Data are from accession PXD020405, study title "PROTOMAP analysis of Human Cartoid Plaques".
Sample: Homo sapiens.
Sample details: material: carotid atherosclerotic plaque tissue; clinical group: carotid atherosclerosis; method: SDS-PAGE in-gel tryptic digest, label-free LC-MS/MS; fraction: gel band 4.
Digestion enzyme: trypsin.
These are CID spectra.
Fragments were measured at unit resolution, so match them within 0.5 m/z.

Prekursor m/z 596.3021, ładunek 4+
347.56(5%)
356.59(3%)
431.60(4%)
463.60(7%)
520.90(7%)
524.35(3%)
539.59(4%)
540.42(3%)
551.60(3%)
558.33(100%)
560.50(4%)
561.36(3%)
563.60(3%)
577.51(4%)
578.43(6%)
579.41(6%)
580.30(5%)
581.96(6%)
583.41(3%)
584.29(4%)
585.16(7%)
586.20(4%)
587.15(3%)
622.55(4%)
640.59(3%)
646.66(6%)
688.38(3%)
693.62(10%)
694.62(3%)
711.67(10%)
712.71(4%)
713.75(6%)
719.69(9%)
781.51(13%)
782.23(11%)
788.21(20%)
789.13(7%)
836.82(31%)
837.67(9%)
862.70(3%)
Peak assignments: 788.21 y13++, 836.82 y14++, 558.33 y14+++, 719.69 y20+++, 711.67 b8, 693.62 b8-H2O, 694.62 b8-H2O isotope, 712.71 b8 isotope
Top hit: LLAVAATAPPDAPN[+0.9840]REEVFDER
Confidence: 30%
Lower-ranked matches: LLAVAATAPPDAPNR[+0.9840]EEVFDER (10%); another sequence or form (60%)
Precursor neutral mass: 2381.179 Da